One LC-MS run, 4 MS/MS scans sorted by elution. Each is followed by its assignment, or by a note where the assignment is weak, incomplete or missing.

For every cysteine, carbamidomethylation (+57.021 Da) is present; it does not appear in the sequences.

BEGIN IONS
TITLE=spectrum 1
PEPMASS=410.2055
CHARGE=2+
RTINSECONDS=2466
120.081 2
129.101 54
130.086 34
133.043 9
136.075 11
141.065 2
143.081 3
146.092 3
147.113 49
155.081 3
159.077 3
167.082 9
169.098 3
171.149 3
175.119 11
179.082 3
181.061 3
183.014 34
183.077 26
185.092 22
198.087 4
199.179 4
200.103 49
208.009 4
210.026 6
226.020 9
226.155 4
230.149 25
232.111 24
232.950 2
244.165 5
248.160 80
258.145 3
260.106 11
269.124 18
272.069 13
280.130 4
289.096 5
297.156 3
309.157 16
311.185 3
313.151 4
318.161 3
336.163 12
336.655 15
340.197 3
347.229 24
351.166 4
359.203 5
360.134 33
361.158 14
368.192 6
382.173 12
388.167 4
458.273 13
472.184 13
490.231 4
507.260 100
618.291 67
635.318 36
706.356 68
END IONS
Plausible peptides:
1) [+42.0106]-AAQCVTK (99%)
Mass error: +1.0 ppm
Residues the ladder does not order: none
Interpreted peaks: 129.10 is y1-H2O | 130.09 is y1-NH3 | 133.04 is C(cam) immonium | 147.11 is y1 | 167.08 is b2-H2O | 185.09 is b2 | 200.10 is internal AQ | 230.15 is y2-H2O | 232.11 is internal CV-CO | 248.16 is y2 | 260.11 is internal CV | 289.10 is internal QC | 309.16 is y5-H2O++ | 313.15 is b3 | 318.16 is y5++ | 347.23 is y3 | 360.13 is internal AQC | 388.17 is internal QCV | 490.23 is y4-NH3 | 507.26 is y4 | 618.29 is y5-NH3 | 635.32 is y5 | 706.36 is y6

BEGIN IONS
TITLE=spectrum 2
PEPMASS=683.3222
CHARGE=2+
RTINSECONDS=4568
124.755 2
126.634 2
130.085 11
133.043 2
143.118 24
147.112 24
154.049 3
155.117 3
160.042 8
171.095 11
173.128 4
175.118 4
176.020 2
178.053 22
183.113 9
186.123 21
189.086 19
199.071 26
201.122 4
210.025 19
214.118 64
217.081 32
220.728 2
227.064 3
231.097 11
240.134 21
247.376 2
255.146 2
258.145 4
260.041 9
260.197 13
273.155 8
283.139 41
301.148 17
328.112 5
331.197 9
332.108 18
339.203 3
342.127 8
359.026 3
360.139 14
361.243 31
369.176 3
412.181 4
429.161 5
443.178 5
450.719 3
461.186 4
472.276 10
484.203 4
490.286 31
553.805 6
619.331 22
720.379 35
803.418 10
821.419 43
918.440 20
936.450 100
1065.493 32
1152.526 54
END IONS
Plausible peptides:
1) NVSCKNCSIQR (90%)
Mass error: +0.7 ppm
Residues the ladder does not order: N1-V2, K5-Q10
Interpreted peaks: 133.04 is C(cam) immonium | 175.12 is y1 | 186.12 is a2 | 214.12 is b2 | 273.16 is a3 | 283.14 is b3-H2O | 301.15 is b3 | 461.19 is b4 | 1065.49 is y8 | 1152.53 is y9

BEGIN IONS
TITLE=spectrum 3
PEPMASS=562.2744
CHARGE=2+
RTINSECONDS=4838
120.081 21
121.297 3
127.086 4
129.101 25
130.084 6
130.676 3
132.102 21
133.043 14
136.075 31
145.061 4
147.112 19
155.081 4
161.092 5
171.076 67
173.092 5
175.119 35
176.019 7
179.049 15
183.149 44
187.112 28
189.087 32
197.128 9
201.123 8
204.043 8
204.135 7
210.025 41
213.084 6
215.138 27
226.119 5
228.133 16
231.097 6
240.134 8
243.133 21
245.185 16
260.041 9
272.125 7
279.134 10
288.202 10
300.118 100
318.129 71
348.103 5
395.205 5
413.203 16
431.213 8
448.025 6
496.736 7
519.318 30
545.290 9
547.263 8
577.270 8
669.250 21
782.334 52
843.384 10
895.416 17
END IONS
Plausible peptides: unassigned

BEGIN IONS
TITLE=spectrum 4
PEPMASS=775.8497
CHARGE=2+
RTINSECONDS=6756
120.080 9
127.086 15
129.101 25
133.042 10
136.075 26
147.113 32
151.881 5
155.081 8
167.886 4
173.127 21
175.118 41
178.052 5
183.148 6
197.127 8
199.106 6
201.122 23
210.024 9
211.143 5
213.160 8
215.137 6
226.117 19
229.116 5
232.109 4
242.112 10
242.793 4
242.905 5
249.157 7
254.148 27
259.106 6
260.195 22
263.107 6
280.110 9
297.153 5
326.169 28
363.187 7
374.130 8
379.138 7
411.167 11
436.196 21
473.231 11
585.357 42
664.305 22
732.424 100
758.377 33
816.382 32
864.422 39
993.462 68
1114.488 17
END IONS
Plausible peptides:
1) GPSGCVESLEVTCR (90%)
Mass error: -1.1 ppm
Residues the ladder does not order: G1-P2, G4-V6, S8-L9, E10-V11, T12-C13
Interpreted peaks: 127.09 is a2 | 133.04 is C(cam) immonium | 155.08 is b2 | 175.12 is y1 | 242.11 is b3 | 436.20 is y3 | 664.31 is y5 | 864.42 is y7 | 993.46 is y8

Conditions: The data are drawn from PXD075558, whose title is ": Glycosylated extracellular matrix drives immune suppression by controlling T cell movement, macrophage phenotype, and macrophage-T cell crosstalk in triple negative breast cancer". The sample analysed here came from Homo sapiens. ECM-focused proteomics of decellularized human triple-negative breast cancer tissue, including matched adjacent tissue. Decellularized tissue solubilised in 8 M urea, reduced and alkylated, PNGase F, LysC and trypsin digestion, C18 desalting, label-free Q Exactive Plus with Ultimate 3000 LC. The protease here was trypsin.